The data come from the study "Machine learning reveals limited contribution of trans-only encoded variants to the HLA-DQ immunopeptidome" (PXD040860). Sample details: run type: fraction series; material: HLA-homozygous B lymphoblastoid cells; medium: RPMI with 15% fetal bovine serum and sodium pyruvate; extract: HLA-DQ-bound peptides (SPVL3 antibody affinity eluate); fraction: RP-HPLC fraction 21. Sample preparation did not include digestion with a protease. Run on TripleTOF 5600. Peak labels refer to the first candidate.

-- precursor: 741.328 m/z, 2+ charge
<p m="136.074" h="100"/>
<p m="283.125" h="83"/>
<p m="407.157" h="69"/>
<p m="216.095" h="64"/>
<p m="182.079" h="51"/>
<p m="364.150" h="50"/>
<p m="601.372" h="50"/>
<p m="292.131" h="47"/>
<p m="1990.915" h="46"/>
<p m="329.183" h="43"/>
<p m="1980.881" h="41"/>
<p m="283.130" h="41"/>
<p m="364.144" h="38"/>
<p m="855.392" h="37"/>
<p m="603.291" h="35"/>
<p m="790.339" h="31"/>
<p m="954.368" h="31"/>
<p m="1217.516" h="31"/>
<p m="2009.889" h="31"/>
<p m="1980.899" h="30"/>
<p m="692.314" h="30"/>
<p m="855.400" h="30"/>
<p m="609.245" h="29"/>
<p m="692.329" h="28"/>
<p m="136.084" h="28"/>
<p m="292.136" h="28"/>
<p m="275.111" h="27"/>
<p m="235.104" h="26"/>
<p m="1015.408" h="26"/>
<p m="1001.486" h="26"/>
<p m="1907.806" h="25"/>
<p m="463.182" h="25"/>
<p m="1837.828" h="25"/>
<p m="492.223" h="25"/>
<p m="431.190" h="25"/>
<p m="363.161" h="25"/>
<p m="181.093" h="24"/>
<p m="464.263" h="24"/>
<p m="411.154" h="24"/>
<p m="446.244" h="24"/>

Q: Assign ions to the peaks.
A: Imm-Y = 136.07, y1 = 182.08, y2 = 283.13, b4 = 329.18, internal YAE = 364.15, internal YQD = 407.16, b7 = 692.33, b8 = 855.39

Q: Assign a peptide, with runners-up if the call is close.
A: TGGIYAEYQDTTY (firm)

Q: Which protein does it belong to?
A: Cathepsin Z (CTSZ, Q9UBR2), residues 226 to 238.

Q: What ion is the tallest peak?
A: At m/z 136.074 the ion is Imm-Y, which denotes the immonium ion of tyrosine.

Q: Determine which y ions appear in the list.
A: y1 and y2.

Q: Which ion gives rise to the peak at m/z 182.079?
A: m/z 182.079, ion y1, the last residue (Y), charge 1+.